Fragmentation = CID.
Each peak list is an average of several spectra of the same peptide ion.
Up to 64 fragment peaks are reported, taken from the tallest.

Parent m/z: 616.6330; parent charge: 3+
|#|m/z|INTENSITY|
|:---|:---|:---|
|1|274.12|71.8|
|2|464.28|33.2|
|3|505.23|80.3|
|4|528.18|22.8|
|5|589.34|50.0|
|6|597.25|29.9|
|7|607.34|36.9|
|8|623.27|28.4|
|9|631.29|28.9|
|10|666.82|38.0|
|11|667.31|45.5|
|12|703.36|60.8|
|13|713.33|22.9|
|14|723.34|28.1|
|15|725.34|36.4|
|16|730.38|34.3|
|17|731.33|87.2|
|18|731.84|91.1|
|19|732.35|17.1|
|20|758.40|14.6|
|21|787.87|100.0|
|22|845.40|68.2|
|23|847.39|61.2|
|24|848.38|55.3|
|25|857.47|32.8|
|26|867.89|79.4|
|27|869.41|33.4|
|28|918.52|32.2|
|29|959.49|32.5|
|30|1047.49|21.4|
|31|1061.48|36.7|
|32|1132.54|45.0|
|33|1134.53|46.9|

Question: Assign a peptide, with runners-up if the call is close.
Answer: {"IC[Carbamidomethyl]IEAESSLDHEAVFK": "99%"}

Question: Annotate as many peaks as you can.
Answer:
| m/z | ion |
|---|---|
| 274.12 | b2 |
| 464.28 | y4 |
| 631.29 | y11²⁺ |
| 666.82 | y12²⁺ |
| 667.31 | y12²⁺ iso1 |
| 730.38 | y6 |
| 731.33 | y13²⁺ |
| 731.84 | y13²⁺ iso1 |
| 787.87 | y14²⁺ |
| 845.40 | y7 |
| 867.89 | y15²⁺ |
| 1132.54 | y10 |

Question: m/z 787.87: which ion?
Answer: m/z 787.87 represents y14²⁺, namely the last 14 residues (IEAESSLDHEAVFK), charge 2+.

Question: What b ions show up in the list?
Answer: b2.